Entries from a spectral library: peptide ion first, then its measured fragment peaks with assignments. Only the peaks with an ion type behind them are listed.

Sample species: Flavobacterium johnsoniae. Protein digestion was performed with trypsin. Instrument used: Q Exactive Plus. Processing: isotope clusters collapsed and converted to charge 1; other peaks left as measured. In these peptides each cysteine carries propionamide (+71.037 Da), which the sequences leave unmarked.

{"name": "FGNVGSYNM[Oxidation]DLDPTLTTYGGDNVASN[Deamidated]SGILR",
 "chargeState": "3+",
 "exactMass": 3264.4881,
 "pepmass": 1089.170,
 "mz": [288.203, 319.140, 458.306, 545.339, 660.366, 708.301, 747.401, 818.439, 917.510, 986.411, 1031.545, 1146.563, 1197.493, 1203.594, 1214.517, 1260.620, 1311.521, 1329.537, 1509.619, 1524.723, 1527.650, 1625.776],
 "int": [80, 138, 93, 468, 101, 46, 318, 550, 34, 32, 234, 38, 48, 261, 69, 999, 47, 283, 78, 219, 58, 177],
 "label": ["y2", "b3", "y4", "y5", "y6", "b7-NH3", "y7", "y8", "y9", "b9", "y10", "y11", "b11-NH3", "y12", "b11", "y13", "b12-H2O", "b12", "b14-H2O", "y15", "b14", "y16"]}
Assignment confidence: near certain, 98%